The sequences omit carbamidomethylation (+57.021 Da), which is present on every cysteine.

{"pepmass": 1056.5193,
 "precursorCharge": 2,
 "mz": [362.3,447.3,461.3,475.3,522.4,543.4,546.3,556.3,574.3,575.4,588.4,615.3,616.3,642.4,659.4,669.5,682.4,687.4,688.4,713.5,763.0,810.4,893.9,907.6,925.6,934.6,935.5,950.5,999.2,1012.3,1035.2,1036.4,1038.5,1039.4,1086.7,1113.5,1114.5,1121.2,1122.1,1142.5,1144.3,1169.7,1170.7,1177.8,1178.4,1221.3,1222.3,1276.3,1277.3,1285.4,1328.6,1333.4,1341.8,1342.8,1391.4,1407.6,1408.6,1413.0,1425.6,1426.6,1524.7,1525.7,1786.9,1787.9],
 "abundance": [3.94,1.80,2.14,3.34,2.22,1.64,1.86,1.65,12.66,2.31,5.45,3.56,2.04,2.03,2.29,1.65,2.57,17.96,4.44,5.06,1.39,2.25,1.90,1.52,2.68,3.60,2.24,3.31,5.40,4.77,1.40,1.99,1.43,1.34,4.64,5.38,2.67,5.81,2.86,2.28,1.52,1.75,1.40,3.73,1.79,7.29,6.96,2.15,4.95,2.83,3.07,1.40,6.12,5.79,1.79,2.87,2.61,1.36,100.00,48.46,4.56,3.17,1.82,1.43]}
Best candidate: VILDFVPSQTSDQSDWFK - 0.99
Modifications: none; Error: +1.4 ppm; Backbone bonds with an ion: 9 of 17; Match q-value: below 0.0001; Order not fixed by the main ion series: V1-I2, L3-F5, S8-Q9, S14-K18
Assignments: 1425.6 = y12; 1426.6 = y12 iso1; 687.4 = b6; 588.4 = b5; 1113.5 = y9; 713.5 = y12++; 1012.3 = y8; 1524.7 = y13; 688.4 = b6 iso1; 950.5 = y16++; 1525.7 = y13 iso1; 1328.6 = y11; 1407.6 = y12-H2O; 925.6 = y7; 1114.5 = y9 iso1; 682.4 = y5; 659.4 = a6; 810.4 = y6

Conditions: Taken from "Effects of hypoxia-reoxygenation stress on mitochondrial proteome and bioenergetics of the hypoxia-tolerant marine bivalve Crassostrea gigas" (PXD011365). The specimen is from Magallana gigas. Experimental condition: material: gill mitochondria; extract: phosphoprotein-enriched mitochondrial proteins. enzyme=trypsin. Expect fragment mass errors of up to 0.5 m/z.